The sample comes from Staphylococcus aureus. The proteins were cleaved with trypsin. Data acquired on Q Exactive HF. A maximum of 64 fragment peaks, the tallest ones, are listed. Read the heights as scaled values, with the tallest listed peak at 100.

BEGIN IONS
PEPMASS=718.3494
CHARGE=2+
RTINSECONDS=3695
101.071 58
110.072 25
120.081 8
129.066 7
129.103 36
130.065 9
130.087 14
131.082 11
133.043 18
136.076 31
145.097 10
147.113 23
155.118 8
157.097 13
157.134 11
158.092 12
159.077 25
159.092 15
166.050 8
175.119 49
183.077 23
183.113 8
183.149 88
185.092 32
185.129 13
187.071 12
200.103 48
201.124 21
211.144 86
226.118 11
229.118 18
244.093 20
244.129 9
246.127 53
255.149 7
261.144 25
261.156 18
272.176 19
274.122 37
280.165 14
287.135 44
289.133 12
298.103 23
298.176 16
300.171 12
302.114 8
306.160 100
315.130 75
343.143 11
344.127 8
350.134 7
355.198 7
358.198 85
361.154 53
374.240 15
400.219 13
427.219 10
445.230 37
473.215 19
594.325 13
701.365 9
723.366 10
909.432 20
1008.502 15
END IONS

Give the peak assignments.
147.113 (y1), 261.156 (y2), 374.240 (y3), 594.325 (y5), 723.366 (y6), 909.432 (y8), 1008.502 (y9), 200.103 (b2), 315.130 (b3), 129.103 (y1-H2O), 130.087 (y1-NH3), 244.129 (y2-NH3), 183.077 (b2-NH3), 298.103 (b3-NH3), 287.135 (a3), 350.134 (int EGY), 101.071 (imm. Q), 136.076 (imm. Y)

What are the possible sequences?
AQDIVGEEGYLNK (very likely)

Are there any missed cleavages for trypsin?
Zero missed sites.

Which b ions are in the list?
b2 and b3.

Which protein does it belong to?
Pyridoxal 5'-phosphate synthase subunit PdxT (pdxT, Q99W83), residues 82 to 94.

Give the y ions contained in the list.
y1, y2, y3, y5, y6, y8 and y9.